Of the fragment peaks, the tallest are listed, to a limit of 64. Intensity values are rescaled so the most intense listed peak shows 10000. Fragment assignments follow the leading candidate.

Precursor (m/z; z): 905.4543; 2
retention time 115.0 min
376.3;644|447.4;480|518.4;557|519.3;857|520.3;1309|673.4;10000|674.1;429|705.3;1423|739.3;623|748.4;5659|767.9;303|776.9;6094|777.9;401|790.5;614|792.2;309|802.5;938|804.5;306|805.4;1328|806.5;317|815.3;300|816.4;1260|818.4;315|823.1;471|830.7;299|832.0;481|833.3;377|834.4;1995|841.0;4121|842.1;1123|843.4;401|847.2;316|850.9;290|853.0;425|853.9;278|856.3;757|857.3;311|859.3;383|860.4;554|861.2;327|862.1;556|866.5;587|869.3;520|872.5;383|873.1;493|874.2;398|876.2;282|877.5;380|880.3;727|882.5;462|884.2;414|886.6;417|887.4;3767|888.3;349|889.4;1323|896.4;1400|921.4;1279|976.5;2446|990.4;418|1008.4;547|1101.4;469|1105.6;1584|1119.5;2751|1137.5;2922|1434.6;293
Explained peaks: 376.3 -> y1 | 447.4 -> y2 | 673.4 -> y4 | 802.5 -> y5 | 889.4 -> y6 | 976.5 -> y7 | 1105.6 -> y8 | 748.4 -> y12^2+ | 776.9 -> y13^2+ | 841.0 -> y14^2+ | 705.3 -> b7 | 834.4 -> b8 | 921.4 -> b9 | 1008.4 -> b10 | 1137.5 -> b11 | 1434.6 -> b14 | 872.5 -> y6-17 | 816.4 -> b8-18 | 990.4 -> b10-18 | 1119.5 -> b11-18 | 896.4 -> parent-18^2+
Peptide: [Acetyl]-SQGPPPVESSEPEAK[TMT6plex]
Posterior probability: 0.99
PTMs: acetylation on the N-terminus and a TMT 6/10/11-plex tag on K15
Formula: C75[13C]4H125N18[15N]O29
Monoisotopic mass: 1808.8995 Da
Precursor mass error: -3.0 ppm
Matched intensity: 66%
Backbone bonds with an ion: 10 of 14
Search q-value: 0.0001
Precursor neutral mass: 1808.894 Da
Order not fixed by the main ion series: P4-V7, P12-E13

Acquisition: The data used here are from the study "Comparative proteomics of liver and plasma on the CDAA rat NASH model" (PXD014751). Sample: Rattus norvegicus. Recorded for this sample: strain: Han Wistar (RjHan:WI); time: 12 weeks on diet; diet: CDAA and CSAA animals mixed in one TMT plex. The proteins were cleaved with trypsin. The mass spectrometer used was Orbitrap Fusion Lumos, with CID as the fragmentation method. Fragment m/z values are accurate only to about 0.5.